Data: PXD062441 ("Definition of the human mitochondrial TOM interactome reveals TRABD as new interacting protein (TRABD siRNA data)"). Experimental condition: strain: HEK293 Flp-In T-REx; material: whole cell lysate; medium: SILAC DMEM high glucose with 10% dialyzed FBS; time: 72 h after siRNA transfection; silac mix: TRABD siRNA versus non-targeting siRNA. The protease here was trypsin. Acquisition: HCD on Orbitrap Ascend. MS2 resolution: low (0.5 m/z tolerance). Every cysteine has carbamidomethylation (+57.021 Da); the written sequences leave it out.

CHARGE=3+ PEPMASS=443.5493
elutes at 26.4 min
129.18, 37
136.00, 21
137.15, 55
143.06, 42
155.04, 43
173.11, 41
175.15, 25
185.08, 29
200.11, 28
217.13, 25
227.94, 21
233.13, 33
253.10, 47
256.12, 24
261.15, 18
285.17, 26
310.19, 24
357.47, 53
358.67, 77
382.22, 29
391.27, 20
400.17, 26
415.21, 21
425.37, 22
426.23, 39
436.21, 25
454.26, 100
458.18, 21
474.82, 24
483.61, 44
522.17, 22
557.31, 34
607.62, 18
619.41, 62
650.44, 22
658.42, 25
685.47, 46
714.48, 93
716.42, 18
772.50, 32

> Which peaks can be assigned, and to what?
155.04 y1 | 256.12 y2 | 454.26 y4 | 227.94 y4++ | 714.48 y6 | 426.23 y7++ | 483.61 y8++ | 557.31 y9++ | 137.15 y1-H2O | 436.21 y4-H2O | 474.82 y8-H2O++ | 136.00 Y immonium

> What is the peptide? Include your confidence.
NTFDHPYPTTK(+8.01) (confidence 99%)

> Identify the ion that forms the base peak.
m/z 454.26 = y4; the last 4 residues (PTTK), charge 1+.

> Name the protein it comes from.
DDB1- and CUL4-associated factor 7 (DCAF7, P61962), residues 63 to 73.

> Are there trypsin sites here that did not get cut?
There are none.